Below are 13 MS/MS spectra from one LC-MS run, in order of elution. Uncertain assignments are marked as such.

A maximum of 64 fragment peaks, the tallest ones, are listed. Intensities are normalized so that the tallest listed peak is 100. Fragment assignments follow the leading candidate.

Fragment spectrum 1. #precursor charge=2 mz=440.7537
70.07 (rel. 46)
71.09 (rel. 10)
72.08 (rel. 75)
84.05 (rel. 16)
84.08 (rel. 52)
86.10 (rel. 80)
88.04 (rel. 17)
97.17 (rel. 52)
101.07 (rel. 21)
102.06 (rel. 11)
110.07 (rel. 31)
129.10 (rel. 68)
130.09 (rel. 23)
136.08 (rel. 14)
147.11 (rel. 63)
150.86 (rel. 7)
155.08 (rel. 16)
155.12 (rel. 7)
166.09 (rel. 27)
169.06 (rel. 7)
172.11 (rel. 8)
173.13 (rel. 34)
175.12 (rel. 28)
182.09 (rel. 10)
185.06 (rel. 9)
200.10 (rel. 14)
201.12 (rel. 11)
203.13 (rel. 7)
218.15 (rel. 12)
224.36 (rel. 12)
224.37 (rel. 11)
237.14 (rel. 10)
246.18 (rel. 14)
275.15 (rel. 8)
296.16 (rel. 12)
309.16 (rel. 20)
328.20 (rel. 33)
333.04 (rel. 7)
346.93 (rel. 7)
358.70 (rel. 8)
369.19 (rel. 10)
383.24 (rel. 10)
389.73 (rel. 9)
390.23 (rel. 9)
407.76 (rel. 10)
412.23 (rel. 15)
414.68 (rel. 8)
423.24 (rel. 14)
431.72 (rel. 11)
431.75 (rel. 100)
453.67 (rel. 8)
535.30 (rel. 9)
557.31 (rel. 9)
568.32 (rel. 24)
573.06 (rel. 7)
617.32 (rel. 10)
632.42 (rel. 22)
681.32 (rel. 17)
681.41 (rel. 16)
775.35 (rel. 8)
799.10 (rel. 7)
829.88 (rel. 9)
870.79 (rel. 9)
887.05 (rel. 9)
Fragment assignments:
147.11,y1 +K
246.18,y2 +V
383.24,y3 +H
568.32,y5 +AN
681.41,y6 +L
200.10,b2 +QA
129.10,y1-H2O
130.09,y1-NH3
182.09,b2-H2O
296.16,b3-NH3
617.32,b6-H2O
309.16,b6-H2O^2
358.70,b7-H2O^2
101.07,a1
172.11,a2
431.75,p-H2O^2
237.14,internal HV
72.08,imm(V)
84.05,imm(Q-NH3)
84.08,imm(K-NH3)
86.10,imm(L/I)
110.07,imm(H)
First choice: QALANHVK
Probability correct: 85%
Alternatives: another sequence or form [15%]
Cleavages seen: 5 of 7
Organism: Drosophila melanogaster
Measured neutral mass: 879.493 Da
Order not fixed by the main ion series: Q1-A2, A4-N5

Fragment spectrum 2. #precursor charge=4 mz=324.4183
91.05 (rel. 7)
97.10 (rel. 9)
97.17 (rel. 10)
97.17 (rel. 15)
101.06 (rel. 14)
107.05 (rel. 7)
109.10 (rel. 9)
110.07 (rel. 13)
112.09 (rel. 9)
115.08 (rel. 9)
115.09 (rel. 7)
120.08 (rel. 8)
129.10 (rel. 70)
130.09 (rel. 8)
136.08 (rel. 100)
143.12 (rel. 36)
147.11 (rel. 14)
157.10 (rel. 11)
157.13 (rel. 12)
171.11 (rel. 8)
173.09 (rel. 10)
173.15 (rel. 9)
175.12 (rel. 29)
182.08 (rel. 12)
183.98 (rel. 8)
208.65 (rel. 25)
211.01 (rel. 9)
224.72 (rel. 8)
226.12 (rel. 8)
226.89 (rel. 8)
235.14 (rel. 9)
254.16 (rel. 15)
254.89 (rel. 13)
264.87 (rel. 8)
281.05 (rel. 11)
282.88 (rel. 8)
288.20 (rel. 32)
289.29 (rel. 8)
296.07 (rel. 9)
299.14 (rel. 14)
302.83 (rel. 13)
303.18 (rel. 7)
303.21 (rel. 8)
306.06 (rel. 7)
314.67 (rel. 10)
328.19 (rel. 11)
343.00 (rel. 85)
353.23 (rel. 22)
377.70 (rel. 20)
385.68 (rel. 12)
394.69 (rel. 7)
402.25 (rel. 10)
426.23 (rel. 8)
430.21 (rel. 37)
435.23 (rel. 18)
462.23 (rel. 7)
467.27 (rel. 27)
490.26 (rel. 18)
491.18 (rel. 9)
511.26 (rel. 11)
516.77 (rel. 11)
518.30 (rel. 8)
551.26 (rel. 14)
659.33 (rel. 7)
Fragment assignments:
147.11,y1 +K
303.21,y2 +R
518.30,y4 +NT
328.19,y5^2 +H
435.23,y7^2 +VD
516.77,y8^2 +Y
129.10,y1-H2O
130.09,y1-NH3
426.23,y7-H2O^2
235.14,a2
110.07,imm(H)
112.09,imm(R-NH3)
136.08,imm(Y)
First choice: VYYVDHNTRK
Probability correct: 90%
Cleavages seen: 6 of 9
Organism: Drosophila melanogaster
Measured neutral mass: 1293.644 Da
Order not fixed by the main ion series: V1-Y2, V4-D5, N7-T8

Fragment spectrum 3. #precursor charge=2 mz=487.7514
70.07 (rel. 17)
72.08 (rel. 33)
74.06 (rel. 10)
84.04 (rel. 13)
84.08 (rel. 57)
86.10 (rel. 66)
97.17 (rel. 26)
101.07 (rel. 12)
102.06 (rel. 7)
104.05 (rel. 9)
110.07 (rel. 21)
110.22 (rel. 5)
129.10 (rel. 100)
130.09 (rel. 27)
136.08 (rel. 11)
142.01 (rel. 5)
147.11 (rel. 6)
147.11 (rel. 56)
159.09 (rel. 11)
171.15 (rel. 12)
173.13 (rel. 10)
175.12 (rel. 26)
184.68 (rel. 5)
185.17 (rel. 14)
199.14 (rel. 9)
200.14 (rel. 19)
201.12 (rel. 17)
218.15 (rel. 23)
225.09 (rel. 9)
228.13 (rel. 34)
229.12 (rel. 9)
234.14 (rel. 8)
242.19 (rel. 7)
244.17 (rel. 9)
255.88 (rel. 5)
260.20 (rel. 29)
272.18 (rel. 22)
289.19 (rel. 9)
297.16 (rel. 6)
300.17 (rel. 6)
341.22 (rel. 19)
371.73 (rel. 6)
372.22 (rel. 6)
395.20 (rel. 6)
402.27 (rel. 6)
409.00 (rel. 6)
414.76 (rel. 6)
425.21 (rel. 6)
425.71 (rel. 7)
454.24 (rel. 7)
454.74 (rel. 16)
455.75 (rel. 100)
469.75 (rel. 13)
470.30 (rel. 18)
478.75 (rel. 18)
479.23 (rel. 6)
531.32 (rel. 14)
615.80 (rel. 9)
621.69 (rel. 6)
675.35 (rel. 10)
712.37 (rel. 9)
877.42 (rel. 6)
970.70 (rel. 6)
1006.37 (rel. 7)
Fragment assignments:
147.11,y1 +K
218.15,y2 +A
289.19,y3 +A
402.27,y4 +L
531.32,y5 +E
297.16,b3 +(pyro)-QGK
129.10,y1-H2O
130.09,y1-NH3
200.14,y2-H2O
201.12,y2-NH3
84.04,a1
455.75,p-CH4SO^2
478.75,p-H2O^2
84.08,imm(K-NH3)
86.10,imm(L/I)
101.07,imm(Q)
102.06,imm(E)
104.05,imm(M)
First choice: (pyro)-QGKM(ox)ELAAK
Probability correct: 90%
Cleavages seen: 6 of 8
Measured neutral mass: 973.488 Da
Order not fixed by the main ion series: Q1-K3

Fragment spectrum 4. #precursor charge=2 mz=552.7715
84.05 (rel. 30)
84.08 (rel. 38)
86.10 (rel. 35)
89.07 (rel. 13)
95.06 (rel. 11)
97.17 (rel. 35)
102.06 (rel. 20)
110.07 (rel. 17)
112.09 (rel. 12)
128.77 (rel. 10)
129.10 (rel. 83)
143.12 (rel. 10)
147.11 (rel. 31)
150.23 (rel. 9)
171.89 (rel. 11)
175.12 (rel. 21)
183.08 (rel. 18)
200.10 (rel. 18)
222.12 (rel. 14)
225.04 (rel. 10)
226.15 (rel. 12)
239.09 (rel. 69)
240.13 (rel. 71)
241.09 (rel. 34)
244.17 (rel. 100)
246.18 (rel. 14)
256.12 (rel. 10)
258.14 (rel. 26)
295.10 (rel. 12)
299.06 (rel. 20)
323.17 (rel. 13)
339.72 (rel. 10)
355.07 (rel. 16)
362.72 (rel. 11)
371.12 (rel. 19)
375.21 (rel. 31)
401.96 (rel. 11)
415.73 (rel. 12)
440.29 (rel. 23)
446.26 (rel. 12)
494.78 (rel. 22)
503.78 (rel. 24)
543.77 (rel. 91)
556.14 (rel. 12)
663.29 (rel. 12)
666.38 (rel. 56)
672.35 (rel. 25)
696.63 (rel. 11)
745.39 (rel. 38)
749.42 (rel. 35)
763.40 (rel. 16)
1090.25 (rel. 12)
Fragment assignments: none
First choice: unknown
Measured neutral mass: 1103.528 Da

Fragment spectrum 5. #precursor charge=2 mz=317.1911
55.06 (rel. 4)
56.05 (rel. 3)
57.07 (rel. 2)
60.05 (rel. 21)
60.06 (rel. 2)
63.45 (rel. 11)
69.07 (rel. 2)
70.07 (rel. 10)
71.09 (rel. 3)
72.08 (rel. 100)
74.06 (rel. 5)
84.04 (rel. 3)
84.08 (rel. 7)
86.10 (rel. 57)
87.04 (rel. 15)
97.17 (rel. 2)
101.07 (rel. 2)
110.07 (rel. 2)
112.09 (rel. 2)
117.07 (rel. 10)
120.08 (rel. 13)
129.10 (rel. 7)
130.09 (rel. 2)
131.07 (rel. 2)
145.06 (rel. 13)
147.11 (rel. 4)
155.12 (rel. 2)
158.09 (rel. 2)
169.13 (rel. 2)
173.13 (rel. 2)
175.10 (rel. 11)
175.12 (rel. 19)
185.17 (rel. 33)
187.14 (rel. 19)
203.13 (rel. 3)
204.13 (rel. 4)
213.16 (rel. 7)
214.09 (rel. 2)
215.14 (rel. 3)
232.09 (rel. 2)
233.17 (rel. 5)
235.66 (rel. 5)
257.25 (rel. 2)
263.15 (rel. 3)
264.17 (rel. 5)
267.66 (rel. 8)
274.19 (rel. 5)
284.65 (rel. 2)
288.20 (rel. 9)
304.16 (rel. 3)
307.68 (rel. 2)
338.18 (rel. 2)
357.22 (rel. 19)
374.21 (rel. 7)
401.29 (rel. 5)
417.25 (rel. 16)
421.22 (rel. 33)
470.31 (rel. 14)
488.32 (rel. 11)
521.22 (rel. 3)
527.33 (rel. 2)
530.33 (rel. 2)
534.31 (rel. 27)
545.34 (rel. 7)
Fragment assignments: none
First choice: no reliable match
Measured neutral mass: 632.368 Da

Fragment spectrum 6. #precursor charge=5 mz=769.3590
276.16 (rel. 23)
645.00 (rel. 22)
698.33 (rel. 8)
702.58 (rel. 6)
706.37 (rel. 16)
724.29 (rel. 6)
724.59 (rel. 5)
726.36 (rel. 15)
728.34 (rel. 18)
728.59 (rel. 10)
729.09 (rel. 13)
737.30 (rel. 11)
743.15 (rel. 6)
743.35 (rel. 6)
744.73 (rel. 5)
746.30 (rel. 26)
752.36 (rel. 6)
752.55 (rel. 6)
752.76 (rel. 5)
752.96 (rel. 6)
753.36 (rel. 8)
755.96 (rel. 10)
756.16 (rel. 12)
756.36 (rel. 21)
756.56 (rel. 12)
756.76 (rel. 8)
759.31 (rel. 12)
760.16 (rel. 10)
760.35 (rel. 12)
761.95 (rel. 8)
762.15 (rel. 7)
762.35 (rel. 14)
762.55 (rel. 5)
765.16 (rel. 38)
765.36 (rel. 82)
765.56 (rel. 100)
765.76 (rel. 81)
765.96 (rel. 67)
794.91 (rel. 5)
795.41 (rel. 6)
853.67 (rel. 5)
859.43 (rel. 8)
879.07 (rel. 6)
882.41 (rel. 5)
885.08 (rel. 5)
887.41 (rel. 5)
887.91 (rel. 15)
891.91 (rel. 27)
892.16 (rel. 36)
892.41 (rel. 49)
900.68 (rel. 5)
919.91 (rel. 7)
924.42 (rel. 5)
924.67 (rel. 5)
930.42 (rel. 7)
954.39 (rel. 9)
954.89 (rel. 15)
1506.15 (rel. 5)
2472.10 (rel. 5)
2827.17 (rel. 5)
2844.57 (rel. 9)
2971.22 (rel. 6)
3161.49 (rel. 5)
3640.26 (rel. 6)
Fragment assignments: none
First choice: no confident match
Measured neutral mass: 3841.759 Da

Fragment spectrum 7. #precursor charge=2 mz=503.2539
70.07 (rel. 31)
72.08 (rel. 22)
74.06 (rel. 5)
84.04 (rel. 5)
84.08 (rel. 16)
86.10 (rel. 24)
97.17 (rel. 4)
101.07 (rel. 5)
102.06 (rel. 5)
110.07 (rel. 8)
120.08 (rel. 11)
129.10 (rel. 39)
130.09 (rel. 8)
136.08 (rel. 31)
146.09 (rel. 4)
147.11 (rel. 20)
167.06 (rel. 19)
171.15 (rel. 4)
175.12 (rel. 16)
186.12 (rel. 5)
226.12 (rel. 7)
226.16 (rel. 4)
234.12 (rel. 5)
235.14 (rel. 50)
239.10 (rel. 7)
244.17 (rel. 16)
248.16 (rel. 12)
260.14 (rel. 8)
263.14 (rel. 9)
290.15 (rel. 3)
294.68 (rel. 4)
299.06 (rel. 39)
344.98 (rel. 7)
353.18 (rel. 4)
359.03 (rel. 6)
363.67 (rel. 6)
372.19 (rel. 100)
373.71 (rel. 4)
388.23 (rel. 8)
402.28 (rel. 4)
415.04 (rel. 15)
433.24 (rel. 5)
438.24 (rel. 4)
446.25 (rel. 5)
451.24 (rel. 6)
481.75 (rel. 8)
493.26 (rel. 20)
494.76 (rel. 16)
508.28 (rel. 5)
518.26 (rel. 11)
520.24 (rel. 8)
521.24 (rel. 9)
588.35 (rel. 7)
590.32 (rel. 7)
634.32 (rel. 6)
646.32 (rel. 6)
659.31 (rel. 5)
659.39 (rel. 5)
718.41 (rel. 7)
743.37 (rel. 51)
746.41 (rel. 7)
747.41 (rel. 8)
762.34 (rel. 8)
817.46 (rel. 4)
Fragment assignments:
175.12,y1 +R
518.26,y4 +DVE
646.32,y5 +Q
743.37,y6 +P
372.19,y6^2
263.14,b2 +YV
363.67,y6-NH3^2
235.14,a2
226.12,internal PQ
70.07,imm(P)
72.08,imm(V)
84.04,imm(E-H2O)
101.07,imm(Q)
102.06,imm(E)
136.08,imm(Y)
First choice: YVPQDVER
Probability correct: 50%
Alternatives: another sequence or form [50%]
Measured neutral mass: 1004.493 Da

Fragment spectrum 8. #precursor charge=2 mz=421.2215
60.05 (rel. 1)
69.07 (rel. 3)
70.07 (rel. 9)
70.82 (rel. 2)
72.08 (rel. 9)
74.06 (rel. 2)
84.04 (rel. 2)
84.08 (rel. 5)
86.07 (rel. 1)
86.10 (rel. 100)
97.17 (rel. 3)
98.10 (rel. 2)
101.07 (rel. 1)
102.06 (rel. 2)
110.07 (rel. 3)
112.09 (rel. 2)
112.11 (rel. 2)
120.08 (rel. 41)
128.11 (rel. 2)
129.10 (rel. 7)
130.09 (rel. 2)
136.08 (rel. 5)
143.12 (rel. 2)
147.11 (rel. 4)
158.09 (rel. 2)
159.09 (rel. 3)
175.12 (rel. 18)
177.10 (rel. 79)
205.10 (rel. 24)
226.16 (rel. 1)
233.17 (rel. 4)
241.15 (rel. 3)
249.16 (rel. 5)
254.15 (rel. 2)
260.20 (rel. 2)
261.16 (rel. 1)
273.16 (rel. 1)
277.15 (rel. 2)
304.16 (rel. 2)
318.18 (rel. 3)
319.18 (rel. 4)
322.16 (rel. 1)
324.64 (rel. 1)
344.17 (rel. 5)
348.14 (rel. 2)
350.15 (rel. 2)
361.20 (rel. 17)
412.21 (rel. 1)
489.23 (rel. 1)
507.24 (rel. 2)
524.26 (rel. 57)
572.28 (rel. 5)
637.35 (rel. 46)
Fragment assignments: none
First choice: no confident match
Measured neutral mass: 840.428 Da

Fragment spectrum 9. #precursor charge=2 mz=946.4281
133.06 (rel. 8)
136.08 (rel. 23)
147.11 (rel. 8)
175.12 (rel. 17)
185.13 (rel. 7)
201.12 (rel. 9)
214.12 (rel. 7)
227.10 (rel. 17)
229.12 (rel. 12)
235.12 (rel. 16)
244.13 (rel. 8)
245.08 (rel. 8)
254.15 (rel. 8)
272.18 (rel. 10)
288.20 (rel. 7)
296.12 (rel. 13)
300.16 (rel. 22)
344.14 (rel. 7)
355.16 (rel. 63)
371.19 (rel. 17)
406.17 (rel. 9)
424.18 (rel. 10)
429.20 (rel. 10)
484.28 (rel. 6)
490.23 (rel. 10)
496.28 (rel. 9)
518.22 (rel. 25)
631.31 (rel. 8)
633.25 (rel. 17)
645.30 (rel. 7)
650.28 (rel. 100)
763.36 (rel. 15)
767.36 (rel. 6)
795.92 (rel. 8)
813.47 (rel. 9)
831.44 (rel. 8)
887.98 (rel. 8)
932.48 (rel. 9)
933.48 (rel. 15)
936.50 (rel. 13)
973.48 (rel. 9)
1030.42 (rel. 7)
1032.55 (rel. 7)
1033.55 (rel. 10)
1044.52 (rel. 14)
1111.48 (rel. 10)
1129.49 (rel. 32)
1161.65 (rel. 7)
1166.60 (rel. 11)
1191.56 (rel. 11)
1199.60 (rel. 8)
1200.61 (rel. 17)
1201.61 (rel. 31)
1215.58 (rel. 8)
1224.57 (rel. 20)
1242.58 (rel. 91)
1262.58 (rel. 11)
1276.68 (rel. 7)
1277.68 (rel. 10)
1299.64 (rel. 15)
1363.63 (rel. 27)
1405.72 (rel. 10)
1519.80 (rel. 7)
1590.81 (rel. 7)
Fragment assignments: none
First choice: unknown
Measured neutral mass: 1890.842 Da

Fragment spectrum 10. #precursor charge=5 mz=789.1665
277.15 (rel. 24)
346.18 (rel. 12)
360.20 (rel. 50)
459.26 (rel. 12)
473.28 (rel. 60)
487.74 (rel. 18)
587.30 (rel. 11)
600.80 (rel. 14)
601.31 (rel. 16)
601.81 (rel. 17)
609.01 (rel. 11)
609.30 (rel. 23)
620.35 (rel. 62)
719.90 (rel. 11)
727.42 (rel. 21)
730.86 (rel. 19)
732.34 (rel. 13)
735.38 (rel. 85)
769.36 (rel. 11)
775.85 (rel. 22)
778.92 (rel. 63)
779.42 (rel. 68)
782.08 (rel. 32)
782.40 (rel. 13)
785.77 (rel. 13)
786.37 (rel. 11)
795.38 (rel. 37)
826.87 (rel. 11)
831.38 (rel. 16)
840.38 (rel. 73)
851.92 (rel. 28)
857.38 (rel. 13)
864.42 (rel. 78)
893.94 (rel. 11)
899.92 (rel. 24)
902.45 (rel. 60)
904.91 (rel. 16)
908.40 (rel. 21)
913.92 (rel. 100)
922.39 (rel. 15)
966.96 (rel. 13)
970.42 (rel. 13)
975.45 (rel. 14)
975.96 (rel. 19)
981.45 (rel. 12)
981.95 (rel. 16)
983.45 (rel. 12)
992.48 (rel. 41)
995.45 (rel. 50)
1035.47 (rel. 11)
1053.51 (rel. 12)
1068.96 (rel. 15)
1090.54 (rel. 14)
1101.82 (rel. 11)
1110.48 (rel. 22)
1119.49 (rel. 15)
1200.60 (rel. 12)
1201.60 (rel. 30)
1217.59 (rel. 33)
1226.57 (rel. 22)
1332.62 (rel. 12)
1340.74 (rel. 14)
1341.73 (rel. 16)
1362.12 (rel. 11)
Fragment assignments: none
First choice: none found
Measured neutral mass: 3940.796 Da
A peptide near this m/z would explain some peaks: LYSIIHPEEHDESEFYM(ox)TLEKDPQQEDFLQGR (5+, m/z 788.77): b2 277.15, y3 360.20, y4 473.28, y5 620.35, b6 727.42, y6 735.38, y7 864.42, y8 992.48, y10 1217.59, y11 1332.62

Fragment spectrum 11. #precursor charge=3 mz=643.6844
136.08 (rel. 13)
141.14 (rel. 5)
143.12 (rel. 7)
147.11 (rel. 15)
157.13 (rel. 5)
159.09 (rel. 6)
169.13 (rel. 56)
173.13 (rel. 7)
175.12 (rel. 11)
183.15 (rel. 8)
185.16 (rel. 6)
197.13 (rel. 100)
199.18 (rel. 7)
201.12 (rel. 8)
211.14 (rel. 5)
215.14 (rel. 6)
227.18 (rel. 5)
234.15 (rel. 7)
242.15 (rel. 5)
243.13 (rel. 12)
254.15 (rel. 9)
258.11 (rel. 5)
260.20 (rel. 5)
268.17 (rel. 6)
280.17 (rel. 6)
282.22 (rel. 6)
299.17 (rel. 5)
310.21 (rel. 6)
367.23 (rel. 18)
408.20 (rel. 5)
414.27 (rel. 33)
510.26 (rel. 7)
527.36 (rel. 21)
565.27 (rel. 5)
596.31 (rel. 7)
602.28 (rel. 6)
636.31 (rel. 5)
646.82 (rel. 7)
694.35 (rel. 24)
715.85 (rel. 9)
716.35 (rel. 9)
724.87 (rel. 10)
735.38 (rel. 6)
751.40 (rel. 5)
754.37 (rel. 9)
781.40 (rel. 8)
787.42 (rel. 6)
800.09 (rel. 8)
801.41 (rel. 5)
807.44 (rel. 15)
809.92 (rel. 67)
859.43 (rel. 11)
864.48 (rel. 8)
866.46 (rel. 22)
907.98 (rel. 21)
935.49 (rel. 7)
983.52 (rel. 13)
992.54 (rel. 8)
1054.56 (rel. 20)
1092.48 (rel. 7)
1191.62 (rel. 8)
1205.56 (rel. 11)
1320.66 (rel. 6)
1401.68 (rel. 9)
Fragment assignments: none
First choice: no confident match
Measured neutral mass: 1928.031 Da

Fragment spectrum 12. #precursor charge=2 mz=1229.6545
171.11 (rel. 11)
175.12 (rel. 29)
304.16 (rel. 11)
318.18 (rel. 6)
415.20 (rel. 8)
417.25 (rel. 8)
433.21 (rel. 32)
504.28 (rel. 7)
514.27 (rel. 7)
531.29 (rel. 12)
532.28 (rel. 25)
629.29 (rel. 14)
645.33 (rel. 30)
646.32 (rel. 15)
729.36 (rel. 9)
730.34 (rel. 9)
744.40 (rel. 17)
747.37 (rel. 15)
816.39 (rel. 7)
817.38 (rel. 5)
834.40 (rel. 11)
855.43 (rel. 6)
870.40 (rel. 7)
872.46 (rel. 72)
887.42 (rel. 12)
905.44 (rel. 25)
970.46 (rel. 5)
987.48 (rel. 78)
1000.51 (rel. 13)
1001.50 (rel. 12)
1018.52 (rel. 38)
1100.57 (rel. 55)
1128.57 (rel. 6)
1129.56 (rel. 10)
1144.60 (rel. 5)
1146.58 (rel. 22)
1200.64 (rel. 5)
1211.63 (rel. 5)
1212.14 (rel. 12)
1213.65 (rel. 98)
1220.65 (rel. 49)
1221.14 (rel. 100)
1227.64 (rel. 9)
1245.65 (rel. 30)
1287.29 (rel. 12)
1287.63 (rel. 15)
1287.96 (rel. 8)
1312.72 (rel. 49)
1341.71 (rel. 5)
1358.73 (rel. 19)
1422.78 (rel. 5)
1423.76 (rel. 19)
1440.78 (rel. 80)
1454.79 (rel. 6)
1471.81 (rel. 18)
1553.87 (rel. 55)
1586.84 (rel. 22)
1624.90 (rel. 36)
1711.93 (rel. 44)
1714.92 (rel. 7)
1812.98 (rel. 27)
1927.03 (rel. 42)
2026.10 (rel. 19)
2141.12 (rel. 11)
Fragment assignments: none
First choice: unknown
Measured neutral mass: 2457.294 Da

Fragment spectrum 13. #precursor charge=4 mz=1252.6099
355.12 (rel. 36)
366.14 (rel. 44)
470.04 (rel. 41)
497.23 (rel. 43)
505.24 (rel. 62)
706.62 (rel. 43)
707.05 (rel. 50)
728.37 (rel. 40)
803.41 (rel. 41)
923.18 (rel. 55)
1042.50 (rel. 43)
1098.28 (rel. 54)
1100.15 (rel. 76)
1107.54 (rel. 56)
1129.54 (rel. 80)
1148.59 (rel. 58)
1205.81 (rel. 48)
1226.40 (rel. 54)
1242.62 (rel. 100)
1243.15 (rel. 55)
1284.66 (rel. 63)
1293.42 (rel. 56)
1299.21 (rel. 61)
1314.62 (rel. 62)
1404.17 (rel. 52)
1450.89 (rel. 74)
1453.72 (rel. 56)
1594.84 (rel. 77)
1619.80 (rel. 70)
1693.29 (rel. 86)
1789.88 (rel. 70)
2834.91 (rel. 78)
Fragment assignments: none
First choice: unidentified
Measured neutral mass: 5006.410 Da

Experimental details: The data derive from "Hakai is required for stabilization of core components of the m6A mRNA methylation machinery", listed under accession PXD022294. Sample origin: Drosophila melanogaster. The study asks how the E3 ubiquitin ligase Hakai contributes to the m6A mRNA methyltransferase complex in Drosophila S2R+ cells. Proteome analyses compared Hakai-depleted cells with lacZ dsRNA control cells using SILAC forward and reverse label swaps, and label-free proteomes were acquired for control knockdowns. Recorded for this sample: strain: S2R+; material: cells; genotype: control knockdown (lacZ dsRNA). The sample was digested using trypsin. Spectra from Q Exactive Plus, fragmentation method HCD.